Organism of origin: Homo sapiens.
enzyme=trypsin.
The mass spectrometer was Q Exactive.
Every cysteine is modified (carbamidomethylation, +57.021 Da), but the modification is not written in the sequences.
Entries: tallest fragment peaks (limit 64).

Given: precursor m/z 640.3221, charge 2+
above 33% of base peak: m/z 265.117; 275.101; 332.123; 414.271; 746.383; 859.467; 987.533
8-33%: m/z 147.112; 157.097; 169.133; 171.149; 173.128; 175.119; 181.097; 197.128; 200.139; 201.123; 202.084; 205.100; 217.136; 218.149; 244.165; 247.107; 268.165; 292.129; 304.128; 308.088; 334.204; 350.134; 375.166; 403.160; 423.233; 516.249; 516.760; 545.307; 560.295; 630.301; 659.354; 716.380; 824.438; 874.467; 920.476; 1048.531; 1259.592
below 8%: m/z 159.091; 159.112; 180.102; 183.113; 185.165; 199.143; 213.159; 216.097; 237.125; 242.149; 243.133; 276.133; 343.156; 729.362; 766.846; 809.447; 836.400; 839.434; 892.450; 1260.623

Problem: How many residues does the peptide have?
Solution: The peptide has 12 residues.

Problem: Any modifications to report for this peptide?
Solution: No.

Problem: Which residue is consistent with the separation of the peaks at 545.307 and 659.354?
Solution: Observed 114.047, residue mass 114.043, matched to asparagine (N).

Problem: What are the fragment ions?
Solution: 147.112 [y1 +K], 218.149 [y2 +A], 414.271 [y4 +PV], 545.307 [y5 +M], 659.354 [y6 +N], 746.383 [y7 +S], 859.467 [y8 +L], 987.533 [y10 +GA], 350.134 [b3 +EYG], 200.139 [y2-H2O], 201.123 [y2-NH3], 729.362 [y7-NH3], 275.101 [b2-H2O], 332.123 [b3-H2O], 403.160 [b4-H2O], 516.249 [b5-H2O], 265.117 [a2], 169.133 [PV-CO internal], 197.128 [PV internal], 242.149 [GAL internal], 268.165 [PVA internal], 292.129 [YGA internal]

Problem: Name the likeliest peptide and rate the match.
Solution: EYGALSNMPVAK
P(correct): 0.99